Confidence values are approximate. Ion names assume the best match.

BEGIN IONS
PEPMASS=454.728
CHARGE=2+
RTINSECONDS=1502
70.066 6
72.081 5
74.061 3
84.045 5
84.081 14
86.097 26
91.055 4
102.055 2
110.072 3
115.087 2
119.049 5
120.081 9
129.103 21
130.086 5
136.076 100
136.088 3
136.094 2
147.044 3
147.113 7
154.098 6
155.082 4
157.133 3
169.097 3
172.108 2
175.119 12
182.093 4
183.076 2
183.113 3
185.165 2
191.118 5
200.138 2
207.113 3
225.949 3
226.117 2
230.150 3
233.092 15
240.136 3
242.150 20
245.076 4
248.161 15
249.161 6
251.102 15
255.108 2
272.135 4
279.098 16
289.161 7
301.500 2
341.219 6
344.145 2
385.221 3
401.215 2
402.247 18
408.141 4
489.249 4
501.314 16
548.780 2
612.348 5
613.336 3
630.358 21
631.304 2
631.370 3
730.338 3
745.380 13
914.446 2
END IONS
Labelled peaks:
y1 +R: 175.119
y2 +N: 289.161
y3 +L: 402.247
y4 +V: 501.314
y5 +E: 630.358
y6 +D: 745.380
b2 +YD: 279.098
b3 +E: 408.141
y2-17: 272.135
y3-17: 385.221
y5-18: 612.348
y5-17: 613.336
a2: 251.102
int(DE): 245.076
int(DEV): 344.145
imm(V): 72.081
imm(E-18): 84.045
imm(L/I): 86.097
imm(E): 102.055
imm(Y): 136.076
Matches:
1. YDEVLNR - 0.99
Mods: none | Elemental formula: C39H61N11O14 | Calculated monoisotopic mass: 907.4399 Da | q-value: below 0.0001 | From protein: Protein translocase subunit SecA (secA, A0ABY6I8V9) | Species: Streptomyces peucetius

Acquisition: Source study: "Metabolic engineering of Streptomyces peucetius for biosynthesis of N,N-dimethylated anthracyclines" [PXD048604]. The sample under study is from Streptomyces peucetius subsp. caesius. Proteins were proteolysed with trypsin. Run on Q Exactive HF, fragmented with HCD.